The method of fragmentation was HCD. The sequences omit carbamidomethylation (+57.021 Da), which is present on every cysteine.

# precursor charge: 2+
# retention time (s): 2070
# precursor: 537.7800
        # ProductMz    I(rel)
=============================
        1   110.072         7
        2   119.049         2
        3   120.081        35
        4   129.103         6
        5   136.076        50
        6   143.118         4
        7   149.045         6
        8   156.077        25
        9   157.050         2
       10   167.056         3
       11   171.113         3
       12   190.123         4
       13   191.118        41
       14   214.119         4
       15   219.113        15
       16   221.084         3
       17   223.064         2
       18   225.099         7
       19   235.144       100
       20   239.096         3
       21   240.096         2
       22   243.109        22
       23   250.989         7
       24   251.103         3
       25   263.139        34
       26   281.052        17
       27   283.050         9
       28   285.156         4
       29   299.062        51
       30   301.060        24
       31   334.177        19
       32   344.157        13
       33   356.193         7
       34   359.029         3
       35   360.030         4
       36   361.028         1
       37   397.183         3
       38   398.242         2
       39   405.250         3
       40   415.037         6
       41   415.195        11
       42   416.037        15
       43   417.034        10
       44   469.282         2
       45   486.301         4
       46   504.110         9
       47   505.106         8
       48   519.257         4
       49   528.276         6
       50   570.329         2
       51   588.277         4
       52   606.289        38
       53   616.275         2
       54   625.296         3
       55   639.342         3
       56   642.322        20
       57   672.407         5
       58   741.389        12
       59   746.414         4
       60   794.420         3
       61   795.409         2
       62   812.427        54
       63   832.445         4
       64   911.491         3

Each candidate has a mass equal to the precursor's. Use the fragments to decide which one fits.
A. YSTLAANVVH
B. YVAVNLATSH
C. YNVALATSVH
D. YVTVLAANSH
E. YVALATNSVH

It's B: YVAVNLATSH.

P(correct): 0.90
Matched peaks: y1 = 156.077; y2 = 243.109; y3 = 344.157; y4 = 415.195; y5 = 528.276; y6 = 642.322; y7 = 741.389; y8 = 812.427; y9 = 911.491; b2 = 263.139; b3 = 334.177; y2-18 = 225.099; y4-18 = 397.183; y6-17 = 625.296; y8-18 = 794.420; a2 = 235.144; int. VA-28 = 143.118; int. VA = 171.113; int. VN = 214.119; int. AVN = 285.156; int. AVNL = 398.242; Imm-H = 110.072; Imm-Y = 136.076